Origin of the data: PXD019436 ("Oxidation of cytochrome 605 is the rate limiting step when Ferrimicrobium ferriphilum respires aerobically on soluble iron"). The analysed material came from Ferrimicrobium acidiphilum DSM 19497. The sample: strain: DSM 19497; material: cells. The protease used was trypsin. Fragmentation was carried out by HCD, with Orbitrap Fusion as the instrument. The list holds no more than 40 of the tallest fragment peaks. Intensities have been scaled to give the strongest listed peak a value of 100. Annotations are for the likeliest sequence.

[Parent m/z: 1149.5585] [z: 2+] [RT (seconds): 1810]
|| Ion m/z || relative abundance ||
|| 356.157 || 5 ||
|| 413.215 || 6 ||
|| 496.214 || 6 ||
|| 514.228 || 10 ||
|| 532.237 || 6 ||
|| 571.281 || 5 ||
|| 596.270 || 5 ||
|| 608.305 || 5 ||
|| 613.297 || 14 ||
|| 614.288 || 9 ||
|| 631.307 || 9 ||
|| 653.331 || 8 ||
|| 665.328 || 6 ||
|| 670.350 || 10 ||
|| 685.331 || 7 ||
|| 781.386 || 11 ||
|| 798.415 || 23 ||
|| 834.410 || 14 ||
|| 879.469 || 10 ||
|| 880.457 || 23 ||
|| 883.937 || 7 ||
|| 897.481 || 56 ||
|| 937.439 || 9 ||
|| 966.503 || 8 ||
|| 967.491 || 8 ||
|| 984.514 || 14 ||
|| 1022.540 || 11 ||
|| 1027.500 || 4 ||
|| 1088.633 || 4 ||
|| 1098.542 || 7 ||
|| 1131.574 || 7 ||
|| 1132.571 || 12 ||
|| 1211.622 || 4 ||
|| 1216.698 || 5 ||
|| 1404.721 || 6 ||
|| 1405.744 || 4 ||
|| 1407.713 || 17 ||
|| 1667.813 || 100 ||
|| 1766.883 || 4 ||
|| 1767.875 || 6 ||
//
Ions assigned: y8 at 1027.50; y9 +A at 1098.54; y10 +L at 1211.62; y11 2+ +Q at 670.35; y15 at 1667.81; y15 2+ at 834.41; y16 +V at 1766.88; y16 2+ at 883.94; b6 at 532.24; b7 +V at 631.31; b4-H2O at 356.16; b6-H2O at 514.23; b7-H2O at 613.30; b7-NH3 at 614.29; y16 isotope at 1767.88
Top candidate: SANTSAVPSGSQLANANYNYIR - 0.90
Modified residues: none; Precursor mass error: -0.5 ppm; Intensity explained: 43%; Backbone bonds with an ion: 6 of 21; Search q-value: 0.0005; Source protein: Uncharacterized protein (FEAC_18960, A0A0D8FVY4); Position in protein: 594-615; Stretches of unproven order: S1-A6, P8-S11, N15-R22